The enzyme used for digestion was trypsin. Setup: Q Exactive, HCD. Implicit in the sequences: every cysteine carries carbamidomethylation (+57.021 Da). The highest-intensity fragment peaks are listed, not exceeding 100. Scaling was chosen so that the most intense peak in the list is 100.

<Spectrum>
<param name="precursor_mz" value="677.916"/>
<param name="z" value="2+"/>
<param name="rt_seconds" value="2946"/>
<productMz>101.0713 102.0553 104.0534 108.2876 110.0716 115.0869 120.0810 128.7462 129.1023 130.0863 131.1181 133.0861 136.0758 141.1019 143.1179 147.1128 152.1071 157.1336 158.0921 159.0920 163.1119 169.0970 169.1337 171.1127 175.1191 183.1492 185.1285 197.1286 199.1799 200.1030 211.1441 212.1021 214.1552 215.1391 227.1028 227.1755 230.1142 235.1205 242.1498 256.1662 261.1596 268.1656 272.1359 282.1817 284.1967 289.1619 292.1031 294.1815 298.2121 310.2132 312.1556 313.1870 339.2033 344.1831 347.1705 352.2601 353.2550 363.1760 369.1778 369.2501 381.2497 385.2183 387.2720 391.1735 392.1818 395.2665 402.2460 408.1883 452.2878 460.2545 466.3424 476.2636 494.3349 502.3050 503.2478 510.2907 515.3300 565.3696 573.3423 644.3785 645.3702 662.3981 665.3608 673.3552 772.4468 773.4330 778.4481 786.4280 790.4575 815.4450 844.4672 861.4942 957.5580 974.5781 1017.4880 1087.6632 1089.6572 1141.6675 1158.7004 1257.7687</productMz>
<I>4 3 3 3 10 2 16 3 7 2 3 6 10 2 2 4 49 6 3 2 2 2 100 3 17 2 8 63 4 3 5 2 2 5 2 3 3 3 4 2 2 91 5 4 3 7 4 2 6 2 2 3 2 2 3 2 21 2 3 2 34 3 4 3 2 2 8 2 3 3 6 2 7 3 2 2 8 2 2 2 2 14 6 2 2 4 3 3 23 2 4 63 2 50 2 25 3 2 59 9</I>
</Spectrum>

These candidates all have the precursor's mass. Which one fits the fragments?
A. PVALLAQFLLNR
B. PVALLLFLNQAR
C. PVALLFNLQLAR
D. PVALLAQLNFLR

Answer: A, PVALLAQFLLNR. Matched b and y ion counts: 16 for A, 10 for B, 10 for C and 13 for D.

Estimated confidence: 0.99
Peak identities: [(101.0713, "imm. Q"), (120.0810, "imm. F"), (143.1179, "int VA-CO"), (157.1336, "int AL-CO"), (158.0921, "y1-NH3"), (169.1337, "a2"), (171.1127, "int VA"), (175.1191, "y1"), (185.1285, "int AL"), (197.1286, "b2"), (199.1799, "int LL-CO"), (200.1030, "int AQ"), (227.1755, "int LL"), (261.1596, "int FL"), (268.1656, "b3"), (272.1359, "y2-NH3"), (284.1967, "int VAL"), (289.1619, "y2"), (298.2121, "int ALL"), (313.1870, "int LAQ"), (347.1705, "int AQF"), (353.2550, "a4"), (369.2501, "int ALLA"), (381.2497, "b4"), (385.2183, "y3-NH3"), (402.2460, "y3"), (460.2545, "int LAQF"), (466.3424, "a5"), (494.3349, "b5"), (502.3050, "int QFLL"), (515.3300, "y4"), (565.3696, "b6"), (645.3702, "y5-NH3"), (662.3981, "y5"), (773.4330, "y6-NH3"), (790.4575, "y6"), (844.4672, "y7-NH3"), (861.4942, "y7"), (957.5580, "y8-NH3"), (974.5781, "y8"), (1087.6632, "y9"), (1141.6675, "y10-NH3"), (1158.7004, "y10"), (1257.7687, "y11")]